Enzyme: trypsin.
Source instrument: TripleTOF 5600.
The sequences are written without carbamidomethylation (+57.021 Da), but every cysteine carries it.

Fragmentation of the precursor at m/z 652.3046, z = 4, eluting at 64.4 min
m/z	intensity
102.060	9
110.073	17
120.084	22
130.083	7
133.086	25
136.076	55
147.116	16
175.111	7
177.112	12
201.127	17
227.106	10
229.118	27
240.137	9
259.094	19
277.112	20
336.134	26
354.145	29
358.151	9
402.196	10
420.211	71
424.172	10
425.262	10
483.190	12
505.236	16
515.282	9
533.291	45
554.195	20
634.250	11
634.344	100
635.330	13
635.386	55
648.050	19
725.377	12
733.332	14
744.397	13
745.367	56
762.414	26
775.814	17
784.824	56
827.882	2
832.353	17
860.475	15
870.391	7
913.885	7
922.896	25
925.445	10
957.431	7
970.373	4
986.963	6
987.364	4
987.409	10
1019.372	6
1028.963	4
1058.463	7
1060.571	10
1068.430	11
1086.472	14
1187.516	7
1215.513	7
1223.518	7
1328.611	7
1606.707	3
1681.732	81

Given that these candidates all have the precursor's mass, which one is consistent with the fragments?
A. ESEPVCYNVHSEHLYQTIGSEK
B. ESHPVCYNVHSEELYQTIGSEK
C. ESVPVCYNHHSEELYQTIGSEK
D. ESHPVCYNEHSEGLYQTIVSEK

Option B. Compare the matched b and y ions: 10 for A, 14 for B, 11 for C and 4 for D.

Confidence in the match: confident, 99%
Ion assignments:
m/z 147.12: y1
m/z 420.21: y4
m/z 533.29: y5
m/z 634.34: y6
m/z 762.41: y7
m/z 925.45: y8
m/z 1028.96: y17^2
m/z 354.15: b3
m/z 987.41: b8
m/z 1086.47: b9
m/z 1223.52: b10
m/z 784.82: b13^2
m/z 1681.73: b14
m/z 922.90: b15^2
m/z 402.20: y4-18
m/z 515.28: y5-18
m/z 744.40: y7-18
m/z 745.37: y7-17
m/z 336.13: b3-18
m/z 970.37: b8-17
m/z 775.81: b13-18^2
m/z 832.35: b14-18^2
m/z 913.89: b15-18^2
m/z 648.05: prec-17^4
m/z 259.09: EE internal
m/z 733.33: PVCYNV internal
m/z 110.07: H immonium
m/z 136.08: Y immonium